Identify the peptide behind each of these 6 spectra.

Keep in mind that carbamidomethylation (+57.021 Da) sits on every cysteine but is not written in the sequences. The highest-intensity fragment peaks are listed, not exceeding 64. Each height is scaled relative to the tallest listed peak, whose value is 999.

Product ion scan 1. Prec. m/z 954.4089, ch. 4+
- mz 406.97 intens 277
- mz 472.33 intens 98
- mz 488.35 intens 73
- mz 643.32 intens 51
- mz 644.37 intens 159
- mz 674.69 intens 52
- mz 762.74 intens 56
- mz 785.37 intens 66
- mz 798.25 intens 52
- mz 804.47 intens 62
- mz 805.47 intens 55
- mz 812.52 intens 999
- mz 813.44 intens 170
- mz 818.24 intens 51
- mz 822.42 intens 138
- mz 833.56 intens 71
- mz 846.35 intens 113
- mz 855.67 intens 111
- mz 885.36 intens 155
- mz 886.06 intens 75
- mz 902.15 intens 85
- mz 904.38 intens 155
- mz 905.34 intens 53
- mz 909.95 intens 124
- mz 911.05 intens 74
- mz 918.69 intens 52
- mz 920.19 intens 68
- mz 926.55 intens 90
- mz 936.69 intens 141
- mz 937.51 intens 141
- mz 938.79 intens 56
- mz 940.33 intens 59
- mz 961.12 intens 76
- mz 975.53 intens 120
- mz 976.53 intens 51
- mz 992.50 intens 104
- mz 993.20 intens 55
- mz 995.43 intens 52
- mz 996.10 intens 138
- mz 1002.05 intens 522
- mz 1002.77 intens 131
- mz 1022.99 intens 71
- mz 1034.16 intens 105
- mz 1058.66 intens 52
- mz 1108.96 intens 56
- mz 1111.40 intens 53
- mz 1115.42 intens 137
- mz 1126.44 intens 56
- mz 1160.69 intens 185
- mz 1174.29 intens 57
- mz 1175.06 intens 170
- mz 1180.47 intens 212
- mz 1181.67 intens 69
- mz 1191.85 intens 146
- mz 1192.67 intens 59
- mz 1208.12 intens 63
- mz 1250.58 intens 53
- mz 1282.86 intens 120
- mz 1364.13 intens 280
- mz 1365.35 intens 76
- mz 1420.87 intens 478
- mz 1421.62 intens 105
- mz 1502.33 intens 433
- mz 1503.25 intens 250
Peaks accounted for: y4 472.33, y7 +PQD 812.52, y7 2+ 406.97, y8 +Y 975.53, y8 2+ 488.35, b19 2+ 1160.69, b22 3+ +EM(+15.99)D 904.38, b23 2+ +E 1420.87, b24 2+ +Y 1502.33, b24 3+ 1002.05, b25 3+ +P 1034.16, b27 3+ +QD 1115.42, y29 3+ or b29 3+ 1180.47, y7 isotope 813.44, y8 isotope 976.53
Match: YLPAEEEEEKENEDEKEEVEM(+15.99)DEYPQDPVTR (prob. 90%)
Calculated monoisotopic mass: 3813.6211 Da
Intensity explained: 47%

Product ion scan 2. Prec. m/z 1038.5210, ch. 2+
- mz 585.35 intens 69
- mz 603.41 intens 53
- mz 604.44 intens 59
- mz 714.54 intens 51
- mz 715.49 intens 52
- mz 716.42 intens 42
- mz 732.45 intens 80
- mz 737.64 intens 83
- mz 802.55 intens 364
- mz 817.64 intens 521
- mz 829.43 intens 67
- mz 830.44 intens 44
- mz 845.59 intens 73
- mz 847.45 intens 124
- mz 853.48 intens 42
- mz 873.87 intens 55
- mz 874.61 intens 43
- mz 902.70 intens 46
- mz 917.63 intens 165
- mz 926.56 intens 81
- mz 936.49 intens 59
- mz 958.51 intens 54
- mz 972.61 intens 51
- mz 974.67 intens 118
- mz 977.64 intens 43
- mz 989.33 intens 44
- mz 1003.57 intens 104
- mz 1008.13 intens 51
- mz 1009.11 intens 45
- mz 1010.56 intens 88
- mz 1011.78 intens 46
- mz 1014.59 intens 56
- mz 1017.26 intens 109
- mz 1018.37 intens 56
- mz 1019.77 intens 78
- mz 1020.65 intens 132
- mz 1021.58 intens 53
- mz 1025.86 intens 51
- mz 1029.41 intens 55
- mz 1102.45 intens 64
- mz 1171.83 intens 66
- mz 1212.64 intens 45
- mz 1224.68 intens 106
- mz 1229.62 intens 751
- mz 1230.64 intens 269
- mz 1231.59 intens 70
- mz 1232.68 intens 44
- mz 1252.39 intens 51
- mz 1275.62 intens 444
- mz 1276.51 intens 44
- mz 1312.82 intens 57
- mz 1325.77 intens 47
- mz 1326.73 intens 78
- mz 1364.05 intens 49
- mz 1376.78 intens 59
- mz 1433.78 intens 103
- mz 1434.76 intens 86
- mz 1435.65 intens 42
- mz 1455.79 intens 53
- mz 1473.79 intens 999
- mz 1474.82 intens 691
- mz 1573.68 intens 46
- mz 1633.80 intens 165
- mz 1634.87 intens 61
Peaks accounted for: y5 604.44, y6 +Q 732.45, y7 +I 845.59, y8 +E 974.67, y11 +PSA 1229.62, y12 +F 1376.78, y13 +P 1473.79, y13 2+ 737.64, y14 +C 1633.80, y14 2+ 817.64, y16 2+ +SL 917.63, b5 603.41, b7 +PF 847.45, b10 +PSA 1102.45, b11 +E 1231.59, b14 +IQT 1573.68, y6-NH3 715.49, y11-NH3 1212.64, b5-H2O 585.35, b7-H2O 829.43, b8-H2O 926.56, b12-H2O 1326.73, a9 1003.57, y11 isotope 1230.64, b11 isotope 1232.68, y13 isotope 1474.82, y14 isotope 1634.87
Match: LESLCPFPSAEIQTELNK (prob. 99%)
Calculated monoisotopic mass: 2075.0245 Da
Intensity explained: 63%

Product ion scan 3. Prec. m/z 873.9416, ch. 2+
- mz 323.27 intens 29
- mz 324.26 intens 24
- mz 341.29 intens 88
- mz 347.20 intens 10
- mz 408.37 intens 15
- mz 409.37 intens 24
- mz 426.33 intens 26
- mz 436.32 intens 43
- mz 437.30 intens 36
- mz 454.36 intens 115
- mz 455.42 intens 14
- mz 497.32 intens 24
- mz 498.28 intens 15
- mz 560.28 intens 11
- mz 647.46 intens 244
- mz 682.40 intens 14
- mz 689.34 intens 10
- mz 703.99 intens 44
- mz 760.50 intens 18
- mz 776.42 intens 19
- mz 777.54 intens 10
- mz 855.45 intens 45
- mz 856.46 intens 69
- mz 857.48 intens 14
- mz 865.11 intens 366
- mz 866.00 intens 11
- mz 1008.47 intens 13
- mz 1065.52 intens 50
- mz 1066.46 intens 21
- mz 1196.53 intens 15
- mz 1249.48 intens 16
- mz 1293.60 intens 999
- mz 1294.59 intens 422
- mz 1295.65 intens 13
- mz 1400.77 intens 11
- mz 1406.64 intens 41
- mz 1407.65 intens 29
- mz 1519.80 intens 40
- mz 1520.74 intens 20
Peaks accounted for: y3 +AEK 347.20, y6 +ENV 689.34, y7 +S 776.42, y10 +GMT 1065.52, y12 +PM 1293.60, y12 2+ 647.46, y13 +I 1406.64, y13 2+ 703.99, y14 +L 1519.80, b3 +QVL 341.29, b4 +I 454.36, b6 +PM 682.40, b13 1400.77, b3-H2O 323.27, b4-H2O 436.32, a4 426.33, prec-H2O 2+ 865.11, b4 isotope 455.42, y7 isotope 777.54, y10 isotope 1066.46, y12 isotope 1294.59, y13 isotope 1407.65, y14 isotope 1520.74
Match: QVLIPMGMTSENVAEK (prob. 99%)
Calculated monoisotopic mass: 1745.8692 Da
Intensity explained: 88%

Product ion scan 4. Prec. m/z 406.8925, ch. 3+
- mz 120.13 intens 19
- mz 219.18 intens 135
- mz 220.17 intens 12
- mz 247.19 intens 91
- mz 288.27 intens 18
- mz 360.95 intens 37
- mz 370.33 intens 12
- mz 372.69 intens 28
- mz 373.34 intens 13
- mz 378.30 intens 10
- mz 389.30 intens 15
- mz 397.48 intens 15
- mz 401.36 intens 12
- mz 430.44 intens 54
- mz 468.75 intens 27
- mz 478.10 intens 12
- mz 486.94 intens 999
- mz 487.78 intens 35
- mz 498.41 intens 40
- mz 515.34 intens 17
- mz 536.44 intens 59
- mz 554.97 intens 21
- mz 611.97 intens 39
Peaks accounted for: y6 2+ 372.69, y7 2+ +D 430.44, y8 2+ +I 486.94, y9 2+ +V 536.44, b2 +FV 247.19, a2 219.18
Match: FVIDVYHGIR (prob. 99%)
Calculated monoisotopic mass: 1217.6557 Da
Intensity explained: 79%

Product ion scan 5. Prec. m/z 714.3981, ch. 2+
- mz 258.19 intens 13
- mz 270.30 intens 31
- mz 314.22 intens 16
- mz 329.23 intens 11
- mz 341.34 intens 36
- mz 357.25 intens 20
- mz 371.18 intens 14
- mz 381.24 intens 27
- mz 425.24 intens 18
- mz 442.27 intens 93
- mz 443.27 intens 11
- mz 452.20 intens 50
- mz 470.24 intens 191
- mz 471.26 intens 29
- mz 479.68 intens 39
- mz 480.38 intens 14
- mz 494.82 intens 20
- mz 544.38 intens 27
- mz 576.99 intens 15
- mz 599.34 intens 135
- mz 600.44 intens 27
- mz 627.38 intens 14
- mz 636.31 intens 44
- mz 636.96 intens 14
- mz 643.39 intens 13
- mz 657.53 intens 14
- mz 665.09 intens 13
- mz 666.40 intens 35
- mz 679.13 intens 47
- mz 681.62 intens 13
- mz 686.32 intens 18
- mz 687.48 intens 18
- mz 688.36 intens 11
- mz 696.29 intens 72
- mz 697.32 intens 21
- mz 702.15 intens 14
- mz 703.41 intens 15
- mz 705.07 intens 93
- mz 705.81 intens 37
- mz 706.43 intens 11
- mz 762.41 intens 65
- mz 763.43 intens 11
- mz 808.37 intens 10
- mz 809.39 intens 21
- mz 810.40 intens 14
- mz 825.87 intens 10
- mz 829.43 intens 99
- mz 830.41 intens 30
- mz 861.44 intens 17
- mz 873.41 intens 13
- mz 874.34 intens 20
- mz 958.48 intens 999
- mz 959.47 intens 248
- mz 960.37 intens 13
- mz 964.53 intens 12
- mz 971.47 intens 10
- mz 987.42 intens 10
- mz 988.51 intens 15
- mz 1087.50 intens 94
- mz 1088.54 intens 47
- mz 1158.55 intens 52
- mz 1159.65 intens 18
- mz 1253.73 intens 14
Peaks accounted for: y5 599.34, y6 +Y 762.41, y8 +PV 958.48, y8 2+ 479.68, y9 +E 1087.50, y9 2+ 544.38, y10 +A 1158.55, y11 2+ +L 636.31, b3 +GVL 270.30, b4 +A 341.34, b5 +E 470.24, b7 +PV 666.40, b8 +Y 829.43, b5-H2O 452.20, a5 442.27, prec-H2O 2+ 705.07, b5 isotope 471.26, y5 isotope 600.44, y6 isotope 763.43, b8 isotope 830.41, y8 isotope 959.47, y9 isotope 1088.54, y10 isotope 1159.65
Match: GVLAEPVYPEVVR (prob. 99%)
Calculated monoisotopic mass: 1426.7820 Da
Intensity explained: 78%

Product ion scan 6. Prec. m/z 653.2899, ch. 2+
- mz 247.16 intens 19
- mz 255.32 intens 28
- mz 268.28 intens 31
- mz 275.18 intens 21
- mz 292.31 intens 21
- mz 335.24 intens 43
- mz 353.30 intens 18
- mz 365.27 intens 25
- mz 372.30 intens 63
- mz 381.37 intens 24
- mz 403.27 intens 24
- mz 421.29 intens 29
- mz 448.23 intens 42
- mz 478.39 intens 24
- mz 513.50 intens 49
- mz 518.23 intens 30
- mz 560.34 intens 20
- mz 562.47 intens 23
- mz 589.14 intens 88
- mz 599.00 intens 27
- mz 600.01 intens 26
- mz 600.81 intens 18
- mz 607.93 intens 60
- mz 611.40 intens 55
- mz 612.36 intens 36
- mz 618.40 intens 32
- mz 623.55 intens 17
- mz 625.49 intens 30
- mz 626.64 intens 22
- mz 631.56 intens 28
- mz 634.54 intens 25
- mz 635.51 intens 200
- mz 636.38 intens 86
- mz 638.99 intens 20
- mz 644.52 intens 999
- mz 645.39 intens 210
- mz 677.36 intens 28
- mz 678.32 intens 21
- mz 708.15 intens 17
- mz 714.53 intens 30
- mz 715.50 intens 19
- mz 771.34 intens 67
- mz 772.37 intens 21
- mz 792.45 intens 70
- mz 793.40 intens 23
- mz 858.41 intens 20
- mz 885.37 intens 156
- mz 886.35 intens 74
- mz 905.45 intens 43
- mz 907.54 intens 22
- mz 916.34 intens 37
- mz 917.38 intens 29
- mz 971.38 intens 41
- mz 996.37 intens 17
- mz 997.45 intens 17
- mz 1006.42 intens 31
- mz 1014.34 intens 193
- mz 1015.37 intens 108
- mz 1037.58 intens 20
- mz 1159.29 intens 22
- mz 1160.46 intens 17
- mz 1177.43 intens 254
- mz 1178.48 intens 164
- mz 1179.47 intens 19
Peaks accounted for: y2 +CR 335.24, y3 +L 448.23, y4 +Y 611.40, y5 +C 771.34, y6 +N 885.37, y7 +E 1014.34, y8 +Y 1177.43, y8 2+ 589.14, b2 +KY 292.31, b3 +E 421.29, b6 +NCY 858.41, b7 +L 971.38, y7-H2O 996.37, b2-NH3 275.18, b3-H2O 403.27, b4-NH3 518.23, b5-H2O 677.36, prec-H2O 2+ 644.52, y5 isotope 772.37, y6 isotope 886.35, y7 isotope 1015.37, y8 isotope 1178.48
Match: KYENCYLCR (prob. 99%)
Calculated monoisotopic mass: 1304.5642 Da
Intensity explained: 61%

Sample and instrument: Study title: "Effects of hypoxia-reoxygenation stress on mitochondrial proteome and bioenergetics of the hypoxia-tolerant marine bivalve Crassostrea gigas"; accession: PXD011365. The sample was sourced from Magallana gigas. Proteolysis: trypsin. Fragment masses are of low resolution, good to about 0.5 m/z.